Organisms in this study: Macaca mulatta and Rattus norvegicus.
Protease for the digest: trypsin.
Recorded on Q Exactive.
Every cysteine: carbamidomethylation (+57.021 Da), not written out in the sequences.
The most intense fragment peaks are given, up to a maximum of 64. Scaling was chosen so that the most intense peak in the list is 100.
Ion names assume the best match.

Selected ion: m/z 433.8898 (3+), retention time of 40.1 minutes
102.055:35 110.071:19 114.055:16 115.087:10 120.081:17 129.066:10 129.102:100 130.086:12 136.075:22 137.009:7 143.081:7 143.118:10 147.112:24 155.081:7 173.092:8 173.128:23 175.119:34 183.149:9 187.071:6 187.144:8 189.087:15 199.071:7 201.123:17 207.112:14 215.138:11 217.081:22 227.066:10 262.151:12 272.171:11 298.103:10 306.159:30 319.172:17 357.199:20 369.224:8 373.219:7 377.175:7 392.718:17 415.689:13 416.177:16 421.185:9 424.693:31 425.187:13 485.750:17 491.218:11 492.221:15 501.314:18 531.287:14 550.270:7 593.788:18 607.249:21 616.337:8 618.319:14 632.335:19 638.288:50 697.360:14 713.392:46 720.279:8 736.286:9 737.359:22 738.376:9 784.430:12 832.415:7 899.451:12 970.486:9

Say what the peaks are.
y_1 +R = 175.12, y_2 +P = 272.17, y_3 +T = 373.22, y_4 +K = 501.31, y_5 +D = 616.34, y_6 +P = 713.39, y_6^2 = 357.20, y_7 +A = 784.43, y_7^2 = 392.72, y_8 +D = 899.45, y_9 +A = 970.49, y_9^2 = 485.75, y_10^2 +E = 550.27, y_11^2 +S = 593.79, b_2 +LS = 201.12, a_2 = 173.13, immonium E = 102.06

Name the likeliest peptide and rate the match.
LSEADAPDKTPR
Probability correct: 99%